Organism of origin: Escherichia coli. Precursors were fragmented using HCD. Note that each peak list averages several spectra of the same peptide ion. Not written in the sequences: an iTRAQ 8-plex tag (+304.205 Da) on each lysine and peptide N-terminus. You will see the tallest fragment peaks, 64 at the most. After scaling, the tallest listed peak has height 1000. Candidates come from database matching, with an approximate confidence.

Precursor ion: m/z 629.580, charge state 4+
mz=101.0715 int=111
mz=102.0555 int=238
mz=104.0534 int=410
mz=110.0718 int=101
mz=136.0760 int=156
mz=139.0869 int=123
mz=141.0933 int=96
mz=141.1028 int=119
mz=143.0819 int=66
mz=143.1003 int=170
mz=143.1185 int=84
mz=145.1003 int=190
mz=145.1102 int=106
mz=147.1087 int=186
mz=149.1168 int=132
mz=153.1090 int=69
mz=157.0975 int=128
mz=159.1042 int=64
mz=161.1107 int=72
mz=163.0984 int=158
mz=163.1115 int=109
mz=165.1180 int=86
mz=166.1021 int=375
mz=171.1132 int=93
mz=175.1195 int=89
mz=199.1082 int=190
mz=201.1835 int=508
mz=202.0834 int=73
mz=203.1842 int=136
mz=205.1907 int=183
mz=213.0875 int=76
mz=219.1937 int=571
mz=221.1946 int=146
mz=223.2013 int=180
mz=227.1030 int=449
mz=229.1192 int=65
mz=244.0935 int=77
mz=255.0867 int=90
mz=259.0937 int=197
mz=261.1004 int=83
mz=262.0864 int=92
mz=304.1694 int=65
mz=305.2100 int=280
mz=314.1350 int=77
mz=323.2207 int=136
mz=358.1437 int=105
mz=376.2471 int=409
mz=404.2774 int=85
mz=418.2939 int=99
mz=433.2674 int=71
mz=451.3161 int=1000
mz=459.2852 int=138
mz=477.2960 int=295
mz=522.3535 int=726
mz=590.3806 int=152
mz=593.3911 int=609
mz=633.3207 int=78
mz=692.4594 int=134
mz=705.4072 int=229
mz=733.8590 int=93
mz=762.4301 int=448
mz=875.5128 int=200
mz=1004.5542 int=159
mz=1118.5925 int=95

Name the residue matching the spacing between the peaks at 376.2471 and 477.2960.
The match is threonine (T): gap 101.0489, residue mass 101.0477.

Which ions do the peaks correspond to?
- 451.32: y_1
- 522.35: y_2
- 593.39: y_3
- 227.10: internal PE
- 762.43: b_5
- 104.05: imm(M)
- 376.25: b_1
- 477.30: b_2
- 305.21: whole tag
- 102.06: imm(E)
- 705.41: b_4
- 875.51: b_6
- 199.11: internal PE-CO
- 1004.55: b_7
- 590.38: b_3
- 459.29: b_2-H2O
- 692.46: y_4
- 358.14: internal PEM
- 1118.59: b_8
- 171.11: internal GL
- 262.09: internal NM(+15.99)
- 143.12: internal GL-CO
- 244.09: internal EN
- 314.14: internal SPE
- 202.08: internal NS
- 143.08: internal AA
- 229.12: internal ID

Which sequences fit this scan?
1. ATIDGLENM(+15.99)NSPEMVAAK | 85%
2. ATIDGLENMNSPEM(+15.99)VAAK | 10%
The site of the modification is ambiguous.

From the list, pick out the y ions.
y1, y2, y3 and y4.

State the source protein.
Small ribosomal subunit protein uS5 (rpsE, P0A7W1), residues 139 to 156.

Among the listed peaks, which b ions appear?
b1, b2, b3, b4, b5, b6, b7 and b8.